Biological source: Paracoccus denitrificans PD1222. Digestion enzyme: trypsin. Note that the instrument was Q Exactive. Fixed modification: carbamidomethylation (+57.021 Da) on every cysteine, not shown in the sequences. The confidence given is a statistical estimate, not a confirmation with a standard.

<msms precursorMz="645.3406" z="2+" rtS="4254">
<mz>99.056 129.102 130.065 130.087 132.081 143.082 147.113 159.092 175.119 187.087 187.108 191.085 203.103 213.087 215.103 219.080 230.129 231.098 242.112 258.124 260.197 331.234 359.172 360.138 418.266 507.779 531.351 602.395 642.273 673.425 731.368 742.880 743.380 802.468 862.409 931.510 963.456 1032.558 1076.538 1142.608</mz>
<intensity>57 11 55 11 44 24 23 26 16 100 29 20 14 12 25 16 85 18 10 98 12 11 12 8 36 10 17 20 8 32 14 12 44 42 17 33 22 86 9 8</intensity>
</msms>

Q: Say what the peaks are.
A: y(1) +K = 147.113, y(2) +I = 260.197, y(3) +A = 331.234, y(4) +S = 418.266, y(5) +L = 531.351, y(7) +AA = 673.425, y(8) +E = 802.468, y(9) +E = 931.510, y(10) +T = 1032.558, b(2) +AW = 258.124, b(3) +T = 359.172, y(1)-H2O = 129.102, y(1)-NH3 = 130.087, y(10)-H2O++ = 507.779, a(2) = 230.129, internal AA = 143.082, internal TE-CO = 203.103, internal TE-H2O = 213.087, internal TE = 231.098, internal TEE = 360.138, Imm-W = 159.092

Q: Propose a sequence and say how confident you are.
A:
1) AWTEEAALSAIK - 99%

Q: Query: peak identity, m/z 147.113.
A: m/z 147.113 is labelled y(1), which refers to the last residue (K), charge 1+.